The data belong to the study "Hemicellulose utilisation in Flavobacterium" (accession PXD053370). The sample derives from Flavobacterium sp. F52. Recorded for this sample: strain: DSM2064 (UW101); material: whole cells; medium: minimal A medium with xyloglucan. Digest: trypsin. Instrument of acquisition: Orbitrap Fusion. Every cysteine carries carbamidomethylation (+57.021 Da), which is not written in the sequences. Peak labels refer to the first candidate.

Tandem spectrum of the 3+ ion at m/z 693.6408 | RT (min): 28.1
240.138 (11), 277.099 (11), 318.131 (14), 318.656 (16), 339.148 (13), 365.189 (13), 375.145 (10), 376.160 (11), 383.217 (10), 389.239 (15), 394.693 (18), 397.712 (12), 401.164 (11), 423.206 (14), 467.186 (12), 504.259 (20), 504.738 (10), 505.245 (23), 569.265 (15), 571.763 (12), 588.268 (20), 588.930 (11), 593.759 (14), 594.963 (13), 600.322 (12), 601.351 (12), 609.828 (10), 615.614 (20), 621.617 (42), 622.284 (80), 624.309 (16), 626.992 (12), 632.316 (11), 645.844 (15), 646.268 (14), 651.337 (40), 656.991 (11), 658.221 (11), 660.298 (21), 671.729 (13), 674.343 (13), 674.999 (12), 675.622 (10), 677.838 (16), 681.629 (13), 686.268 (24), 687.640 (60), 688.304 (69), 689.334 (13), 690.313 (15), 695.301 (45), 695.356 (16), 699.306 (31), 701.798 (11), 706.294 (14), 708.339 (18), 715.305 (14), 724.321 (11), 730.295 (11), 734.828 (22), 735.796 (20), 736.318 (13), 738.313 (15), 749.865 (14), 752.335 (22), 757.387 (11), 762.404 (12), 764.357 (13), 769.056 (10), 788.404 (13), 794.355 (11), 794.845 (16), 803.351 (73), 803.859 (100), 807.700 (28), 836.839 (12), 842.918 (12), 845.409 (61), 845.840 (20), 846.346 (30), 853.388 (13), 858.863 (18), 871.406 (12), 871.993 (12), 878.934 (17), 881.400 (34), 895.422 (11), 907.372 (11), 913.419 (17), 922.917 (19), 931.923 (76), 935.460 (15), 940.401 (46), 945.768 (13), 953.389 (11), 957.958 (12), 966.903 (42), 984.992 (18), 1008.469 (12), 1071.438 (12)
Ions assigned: 389.239 -> y3 +LEK; 504.259 -> y4 +D; 651.337 -> y5 +F; 788.404 -> y6 +H; 394.693 -> y6²⁺; 845.409 -> y7 +G; 423.206 -> y7²⁺; 1008.469 -> y8 +Y; 504.738 -> y8²⁺; 699.306 -> y11²⁺ +EEM; 734.828 -> y12²⁺ +A; 803.351 -> y13²⁺ +H; 881.400 -> y15²⁺ +GV; 931.923 -> y16²⁺ +T; 621.617 -> y16³⁺; 318.131 -> b3 +TDT; 375.145 -> b4 +G; 940.401 -> b9; 1071.438 -> b10 +M; 646.268 -> b12²⁺ +YG; 845.840 -> b15²⁺ +HFD; 966.903 -> b17²⁺ +LE; 690.313 -> y11-H2O²⁺; 794.355 -> y13-H2O²⁺; 794.845 -> y13-NH3²⁺; 922.917 -> y16-H2O²⁺; 836.839 -> b15-H2O²⁺; 687.640 -> parent-H2O³⁺; 467.186 -> internal HAEE; 803.859 -> y13²⁺ isotope; 846.346 -> b15²⁺ isotope
Call: TDTGVHAEEMYGHFDLEK
ID confidence: 99%
Modified residues: none
Error: -2.2 ppm
Intensity explained: 45%
Measured neutral mass: 2077.901 Da
Order not shown by the fragments: T1-D2, L16-E17